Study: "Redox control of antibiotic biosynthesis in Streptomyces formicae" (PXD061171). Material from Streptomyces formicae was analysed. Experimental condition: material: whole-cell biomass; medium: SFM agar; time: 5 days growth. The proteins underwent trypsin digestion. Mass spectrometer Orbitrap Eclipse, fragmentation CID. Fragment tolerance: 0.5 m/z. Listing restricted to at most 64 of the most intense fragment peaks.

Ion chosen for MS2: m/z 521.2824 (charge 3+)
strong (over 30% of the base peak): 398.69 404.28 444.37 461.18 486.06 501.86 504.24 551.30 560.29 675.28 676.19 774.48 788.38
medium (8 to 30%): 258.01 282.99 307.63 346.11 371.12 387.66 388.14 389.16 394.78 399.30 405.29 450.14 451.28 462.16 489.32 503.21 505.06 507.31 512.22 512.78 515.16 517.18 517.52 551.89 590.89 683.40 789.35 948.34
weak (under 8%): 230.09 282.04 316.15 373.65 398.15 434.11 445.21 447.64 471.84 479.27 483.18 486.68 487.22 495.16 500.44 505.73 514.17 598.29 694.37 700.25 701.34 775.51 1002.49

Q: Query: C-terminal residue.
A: R (arginine).

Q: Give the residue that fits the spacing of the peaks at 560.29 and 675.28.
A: Peak-to-peak difference 114.99; matches aspartate (D), residue mass 115.03.

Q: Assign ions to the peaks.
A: 346.11: y3 | 461.18: y4 | 560.29: y5 | 675.28: y6 | 788.38: y7 | 394.78: y7++ | 948.34: y8 | 404.28: b1 | 774.48: b4 | 444.37: b5++ | 1002.49: b6 | 501.86: b6++ | 551.30: b7++ | 694.37: b10++ | 489.32: a2 | 405.29: b1 M+1 | 462.16: y4 M+1 | 676.19: y6 M+1 | 775.51: b4 M+1 | 789.35: y7 M+1

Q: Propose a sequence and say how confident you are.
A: [+304.2071]-VIPC[+57.0215]LDVDNGR, high

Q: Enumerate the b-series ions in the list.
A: b1, b4, b5, b6, b7 and b10.

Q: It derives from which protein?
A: Imidazole glycerol phosphate synthase subunit HisF (hisF, A0ABY3WPF8), residues 7 to 17.

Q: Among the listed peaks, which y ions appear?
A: y3, y4, y5, y6, y7 and y8.

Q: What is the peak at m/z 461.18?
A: m/z 461.18 is y4: the last 4 residues (DNGR), charge 1+.